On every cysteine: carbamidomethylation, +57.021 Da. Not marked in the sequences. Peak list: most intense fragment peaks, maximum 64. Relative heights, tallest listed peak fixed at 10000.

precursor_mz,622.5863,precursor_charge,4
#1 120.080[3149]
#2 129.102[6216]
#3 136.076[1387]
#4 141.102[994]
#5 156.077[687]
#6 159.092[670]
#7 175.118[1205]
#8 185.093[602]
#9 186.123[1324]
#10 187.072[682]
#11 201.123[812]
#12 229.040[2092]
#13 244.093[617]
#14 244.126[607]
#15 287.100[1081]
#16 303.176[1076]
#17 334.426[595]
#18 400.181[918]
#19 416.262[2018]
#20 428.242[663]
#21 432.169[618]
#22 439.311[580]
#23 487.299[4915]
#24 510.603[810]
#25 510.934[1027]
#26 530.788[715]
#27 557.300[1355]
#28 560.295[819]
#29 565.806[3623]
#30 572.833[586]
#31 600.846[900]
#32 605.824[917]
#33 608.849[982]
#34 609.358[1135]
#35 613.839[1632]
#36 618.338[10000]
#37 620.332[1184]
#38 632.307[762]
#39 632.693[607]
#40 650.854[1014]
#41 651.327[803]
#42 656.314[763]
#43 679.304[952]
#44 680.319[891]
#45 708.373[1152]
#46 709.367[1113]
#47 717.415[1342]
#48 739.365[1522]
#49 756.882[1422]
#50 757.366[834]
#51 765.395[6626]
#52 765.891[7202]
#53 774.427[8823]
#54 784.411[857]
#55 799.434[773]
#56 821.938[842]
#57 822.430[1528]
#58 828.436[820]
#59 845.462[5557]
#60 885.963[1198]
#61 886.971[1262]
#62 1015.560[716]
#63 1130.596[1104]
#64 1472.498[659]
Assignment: KTKVIESTQDLGNDLAGVMALQR (0.99)
Chemical formula: C105H183N31O36S
Cleavages seen: 12 of 22
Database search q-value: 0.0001
Protein's organism: Homo sapiens
Fragment annotation:
#1 120.080[3149] (unknown)
#2 129.102[6216] (unknown)
#3 136.076[1387] (unknown)
#4 141.102[994] (unknown)
#5 156.077[687] (unknown)
#6 159.092[670] (unknown)
#7 175.118[1205] (y1)
#8 185.093[602] (unknown)
#9 186.123[1324] (unknown)
#10 187.072[682] (unknown)
#11 201.123[812] (unknown)
#12 229.040[2092] (unknown)
#13 244.093[617] (internal QD)
#14 244.126[607] (unknown)
#15 287.100[1081] (internal GND)
#16 303.176[1076] (y2)
#17 334.426[595] (unknown)
#18 400.181[918] (internal DLGN)
#19 416.262[2018] (y3)
#20 428.242[663] (unknown)
#21 432.169[618] (internal STQD)
#22 439.311[580] (b4-H2O)
#23 487.299[4915] (y4)
#24 510.603[810] (b14^3)
#25 510.934[1027] (b14^3 isotope)
#26 530.788[715] (unknown)
#27 557.300[1355] (b10-NH3^2)
#28 560.295[819] (unknown)
#29 565.806[3623] (b10^2)
#30 572.833[586] (unknown)
#31 600.846[900] (unknown)
#32 605.824[917] (unknown)
#33 608.849[982] (unknown)
#34 609.358[1135] (unknown)
#35 613.839[1632] (b11-NH3^2)
#36 618.338[10000] (y5)
#37 620.332[1184] (unknown)
#38 632.307[762] (unknown)
#39 632.693[607] (unknown)
#40 650.854[1014] (b12^2)
#41 651.327[803] (unknown)
#42 656.314[763] (unknown)
#43 679.304[952] (unknown)
#44 680.319[891] (unknown)
#45 708.373[1152] (unknown)
#46 709.367[1113] (unknown)
#47 717.415[1342] (y6)
#48 739.365[1522] (unknown)
#49 756.882[1422] (b14-NH3^2)
#50 757.366[834] (unknown)
#51 765.395[6626] (b14^2)
#52 765.891[7202] (b14^2 isotope)
#53 774.427[8823] (y7)
#54 784.411[857] (unknown)
#55 799.434[773] (unknown)
#56 821.938[842] (b15^2)
#57 822.430[1528] (unknown)
#58 828.436[820] (y8-NH3)
#59 845.462[5557] (y8)
#60 885.963[1198] (b17^2)
#61 886.971[1262] (unknown)
#62 1015.560[716] (b9)
#63 1130.596[1104] (b10)
#64 1472.498[659] (unknown)

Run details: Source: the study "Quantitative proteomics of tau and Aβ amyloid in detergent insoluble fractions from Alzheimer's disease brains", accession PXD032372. The sample originates from Homo sapiens. Sarkosyl-insoluble pellets from frontal cortex of Alzheimer's disease brains were analysed by quantitative proteomics to measure amyloid-beta and tau peptides and their modifications. All runs are from AD brains; there is no control group. Sample conditions: material: frontal cortex; clinical group: Alzheimer's disease. Enzyme used for proteolysis: Lys-N. Precursors were fragmented using HCD; instrument: Orbitrap Eclipse.